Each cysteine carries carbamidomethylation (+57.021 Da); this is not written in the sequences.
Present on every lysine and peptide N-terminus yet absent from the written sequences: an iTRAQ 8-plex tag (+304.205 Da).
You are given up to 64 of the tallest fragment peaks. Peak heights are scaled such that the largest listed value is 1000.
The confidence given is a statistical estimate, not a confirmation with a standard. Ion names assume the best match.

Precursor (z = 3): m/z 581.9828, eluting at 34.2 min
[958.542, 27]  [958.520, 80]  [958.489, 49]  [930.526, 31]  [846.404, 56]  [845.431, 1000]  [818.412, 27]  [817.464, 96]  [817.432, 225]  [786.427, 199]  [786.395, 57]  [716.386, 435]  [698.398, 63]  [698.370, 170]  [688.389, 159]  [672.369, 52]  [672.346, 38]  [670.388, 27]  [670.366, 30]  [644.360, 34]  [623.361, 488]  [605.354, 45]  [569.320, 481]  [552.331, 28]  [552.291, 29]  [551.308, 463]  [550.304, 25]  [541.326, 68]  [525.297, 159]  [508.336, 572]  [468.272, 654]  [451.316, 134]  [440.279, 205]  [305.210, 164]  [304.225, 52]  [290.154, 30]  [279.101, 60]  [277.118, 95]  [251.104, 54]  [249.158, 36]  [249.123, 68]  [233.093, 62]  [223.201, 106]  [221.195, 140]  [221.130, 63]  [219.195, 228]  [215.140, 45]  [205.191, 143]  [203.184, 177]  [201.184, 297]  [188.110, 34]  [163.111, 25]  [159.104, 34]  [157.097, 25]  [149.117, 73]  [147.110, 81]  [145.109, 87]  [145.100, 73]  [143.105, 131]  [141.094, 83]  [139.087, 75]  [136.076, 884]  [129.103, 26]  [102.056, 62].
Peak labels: 451.316 [y1+], 508.336 [y2+], 623.361 [y3+], 786.427 [y4+], 468.272 [b1+], 569.320 [b2+], 716.386 [b3+], 845.431 [b4+], 958.520 [b5+], 605.354 [y3-H2O+], 551.308 [b2-H2O+], 698.370 [b3-H2O+], 440.279 [a1+], 541.326 [a2+], 688.389 [a3+], 817.432 [a4+], 249.123 [internal-TF], 277.118 [internal-FE], 102.056 [E immonium], 136.076 [Y immonium], 305.210 [intact tag]
Proposed peptide: YTFEIYDGK
Certainty: very strong, 99%
Mods: only the fixed ones | Chemical formula: C68[13C]14H122N16[15N]2O23 | Error: -4.3 ppm | Intensity explained: 68% | Bond coverage: 8 of 8 | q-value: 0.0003 | Protein's organism: Felis catus | Order taken from the database: none

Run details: This sample is of Felis catus origin. Experimental condition: time: 7 days post-infection. The proteins were cleaved with trypsin. Measurements were performed with TripleTOF 5600 as the instrument.